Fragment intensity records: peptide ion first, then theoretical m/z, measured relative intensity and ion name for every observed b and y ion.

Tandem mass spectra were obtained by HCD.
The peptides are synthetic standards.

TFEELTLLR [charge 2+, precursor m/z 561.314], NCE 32
175.119   90 <y1+>
249.123   340 <b2+>
288.203   60 <y2+>
378.166   60 <b3+>
401.287   90 <y3+>
502.335   250 <y4+>
507.209   30 <b4+>
615.419   270 <y5+>
744.461   410 <y6+>
873.504   1000 <y7+>
1020.572   40 <y8+>

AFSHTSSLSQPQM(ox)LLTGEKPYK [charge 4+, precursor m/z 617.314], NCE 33
147.113   430 <y1+>
219.113   80 <b2+>
268.166   140 <y4++>
310.176   110 <y2+>
407.229   640 <y3+>
411.721   80 <y7++>
416.203   80 <b8++>
443.204   120 <b4+>
459.719   90 <b9++>
474.255   270 <y12+++>
535.324   230 <y4+>
544.251   170 <b5+>
631.283   90 <b6+>
662.352   70 <y11++>
710.879   1000 <y12++>
718.315   370 <b7+>
721.388   340 <y6+>
818.424   70 <y14++>
822.436   590 <y7+>
831.400   250 <b8+>
918.432   90 <b9+>
935.520   250 <y8+>
1046.490   90 <b10+>
1048.604   180 <y9+>
1195.639   110 <y10+>

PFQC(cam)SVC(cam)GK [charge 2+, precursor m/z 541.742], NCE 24
147.113   40 <y1+>
204.134   160 <y2+>
245.128   520 <b2+>
364.165   230 <y3+>
373.187   330 <b3+>
419.681   120 <y7++>
463.233   60 <y4+>
493.215   190 <y8++>
533.218   330 <b4+>
550.265   200 <y5+>
620.250   30 <b5+>
710.296   600 <y6+>
719.318   40 <b6+>
838.355   1000 <y7+>
879.349   60 <b7+>
936.370   10 <b8+>
985.423   520 <y8+>

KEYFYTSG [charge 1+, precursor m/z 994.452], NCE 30
163.071   70 <y2+>
258.145   500 <b2+>
264.119   200 <y3+>
421.208   980 <b3+>
427.182   180 <y4+>
568.277   1000 <b4+>
731.340   870 <b5+>
737.314   70 <y6+>
832.388   450 <b6+>
919.420   200 <b7+>

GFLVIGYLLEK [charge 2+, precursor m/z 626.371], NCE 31
147.113   70 <y1+>
205.097   460 <b2+>
276.155   90 <y2+>
318.181   890 <b3+>
389.239   190 <y3+>
417.250   250 <b4+>
418.250   70 <y7++>
502.324   90 <y4+>
530.334   20 <b5+>
665.387   100 <y5+>
722.408   750 <y6+>
835.492   1000 <y7+>
934.561   490 <y8+>
1047.645   140 <y9+>

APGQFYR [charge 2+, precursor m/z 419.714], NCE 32
169.097   60 <b2+>
175.119   240 <y1+>
226.119   20 <b3+>
338.182   60 <y2+>
384.195   360 <y6++>
485.251   190 <y3+>
613.309   170 <y4+>
670.331   1000 <y5+>
767.383   130 <y6+>

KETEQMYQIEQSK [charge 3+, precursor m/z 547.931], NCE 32
147.113   163 <y1+>
234.145   163 <y2+>
258.145   93 <b2+>
308.650   70 <b5++>
359.193   23 <b3+>
362.203   209 <y3+>
374.171   23 <b6++>
488.235   163 <b4+>
491.246   604 <y4+>
604.330   954 <y5+>
616.294   698 <b5+>
732.389   628 <y6+>
747.334   1000 <b6+>
748.340   209 <b12++>
895.452   419 <y7+>
910.398   256 <b7+>
1026.492   47 <y8+>
1038.456   140 <b8+>
1151.540   23 <b9+>

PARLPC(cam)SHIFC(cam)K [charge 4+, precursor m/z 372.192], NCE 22
147.113   40 <y1+>
219.645   10 <b4++>
284.152   130 <y4++>
307.157   130 <b8+++>
325.198   10 <b3+>
344.852   30 <b9+++>
348.187   20 <b6++>
350.162   10 <y8+++>
391.703   10 <b7++>
393.875   20 <b10+++>
439.890   70 <y10+++>
454.212   380 <y3+>
460.232   480 <b8++>
463.569   1000 <y11+++>
476.212   30 <y7++>
516.774   70 <b9++>
524.739   60 <y8++>
567.296   110 <y4+>
590.308   40 <b10++>
782.398   50 <b7+>

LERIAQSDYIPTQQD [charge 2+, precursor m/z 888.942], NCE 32
134.045   20 <y1+>
262.103   150 <y2+>
390.162   80 <y3+>
491.210   60 <y4+>
588.262   830 <y5+>
701.346   30 <y6+>
711.415   40 <b6+>
913.474   320 <b8+>
1076.537   430 <b9+>
1189.621   1000 <b10+>
1387.722   60 <b12+>
1515.780   90 <b13+>